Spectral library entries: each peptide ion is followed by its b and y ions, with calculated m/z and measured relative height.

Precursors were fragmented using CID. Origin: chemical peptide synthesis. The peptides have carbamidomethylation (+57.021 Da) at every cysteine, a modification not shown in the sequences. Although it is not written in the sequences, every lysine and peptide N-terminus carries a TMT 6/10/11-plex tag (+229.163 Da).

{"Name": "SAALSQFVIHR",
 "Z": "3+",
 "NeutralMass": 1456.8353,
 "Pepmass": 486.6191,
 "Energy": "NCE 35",
 "peaks": [[175.119,13.0,"y1"],[213.135,4.0,"y3²⁺"],[262.669,13.0,"y4²⁺"],[312.178,35.0,"y2"],[317.202,2.0,"b1"],[336.203,28.0,"y5²⁺"],[388.239,5.0,"b2"],[400.232,12.0,"y6²⁺"],[425.262,100.0,"y3"],[443.748,43.0,"y7²⁺"],[459.276,92.0,"b3"],[500.290,5.0,"y8²⁺"],[524.330,99.0,"y4"],[535.809,2.0,"y9²⁺"],[571.327,6.0,"y10²⁺"],[572.361,95.0,"b4"],[642.369,21.0,"b10²⁺"],[659.393,29.0,"b5"],[671.399,82.0,"y5"],[787.451,63.0,"b6"],[799.457,13.0,"y6"],[886.489,5.0,"y7"],[934.520,10.0,"b7"],[1033.588,2.0,"b8"],[1146.672,5.0,"b9"]]}

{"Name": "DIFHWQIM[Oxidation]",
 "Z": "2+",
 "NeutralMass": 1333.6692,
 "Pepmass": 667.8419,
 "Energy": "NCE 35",
 "peaks": [[279.137,10.0,"y2"],[345.197,3.3,"b1"],[371.708,6.7,"b4²⁺"],[464.748,10.0,"b5²⁺"],[528.777,100.0,"b6²⁺"],[585.319,70.0,"b7²⁺"],[593.275,20.0,"y4"],[605.350,10.0,"b3"],[730.334,3.3,"y5"],[742.409,30.0,"b4"],[928.488,13.3,"b5"],[1056.546,10.0,"b6"]]}

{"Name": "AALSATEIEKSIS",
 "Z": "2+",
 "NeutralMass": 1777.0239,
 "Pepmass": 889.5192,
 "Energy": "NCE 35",
 "peaks": [[301.207,11.5,"b1"],[372.244,15.4,"b2"],[485.328,19.2,"b3"],[572.361,23.1,"b4"],[643.398,11.5,"b5"],[663.424,19.2,"y4"],[736.940,50.0,"b10²⁺"],[744.445,15.4,"b6"],[780.456,88.5,"b11²⁺"],[792.466,11.5,"y5"],[836.998,100.0,"b12²⁺"],[873.488,15.4,"b7"],[905.551,11.5,"y6"],[986.572,11.5,"b8"],[1034.593,7.7,"y7"],[1115.615,19.2,"b9"],[1135.641,15.4,"y8"],[1206.678,11.5,"y9"],[1293.710,23.1,"y10"],[1406.794,7.7,"y11"],[1477.831,7.7,"y12"]]}